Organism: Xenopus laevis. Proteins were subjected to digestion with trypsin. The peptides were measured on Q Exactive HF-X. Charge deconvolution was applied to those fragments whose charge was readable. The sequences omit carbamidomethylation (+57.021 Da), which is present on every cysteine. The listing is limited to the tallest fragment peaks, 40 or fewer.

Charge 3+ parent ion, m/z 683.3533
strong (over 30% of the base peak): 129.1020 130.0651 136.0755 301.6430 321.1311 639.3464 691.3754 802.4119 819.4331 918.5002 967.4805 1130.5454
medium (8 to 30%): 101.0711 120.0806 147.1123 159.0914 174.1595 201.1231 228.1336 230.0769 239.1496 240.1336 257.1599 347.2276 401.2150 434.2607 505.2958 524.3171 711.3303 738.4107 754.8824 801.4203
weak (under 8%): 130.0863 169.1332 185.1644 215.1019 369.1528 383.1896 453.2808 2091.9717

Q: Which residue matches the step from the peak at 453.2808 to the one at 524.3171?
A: With a residue mass of 71.0371, alanine (A) matches the gap of 71.0363.

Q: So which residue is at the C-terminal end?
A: The residue is lysine (K).

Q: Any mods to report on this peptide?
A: The answer is no.

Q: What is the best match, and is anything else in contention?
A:
#1 KQPVADVNDYVQWASSLK (almost certain)

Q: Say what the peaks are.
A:
* 136.0755 = Imm-Y
* 819.4331 = y7
* 691.3754 = y6
* 967.4805 = b9
* 129.1020 = y1-H2O
* 918.5002 = y8
* 802.4119 = y7-NH3
* 1130.5454 = b10
* 639.3464 = b6
* 159.0914 = Imm-W
* 147.1123 = y1
* 505.2958 = y5
* 434.2607 = y4
* 120.0806 = b2-H2O++
* 738.4107 = b7
* 101.0711 = Imm-Q
* 240.1336 = b2-NH3
* 239.1496 = b2-H2O
* 228.1336 = VQ internal
* 230.0769 = ND internal
* 524.3171 = b5
* 257.1599 = b2
* 201.1231 = SL internal
* 347.2276 = y3
* 801.4203 = y7-H2O
* 401.2150 = y7-H2O++
* 215.1019 = DV internal
* 453.2808 = b4
* 383.1896 = PVAD internal
* 130.0863 = y1-NH3

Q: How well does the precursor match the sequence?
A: Theoretical m/z 683.3531; mass error +0.3 ppm.

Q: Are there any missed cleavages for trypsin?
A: Missed after K1; count 1.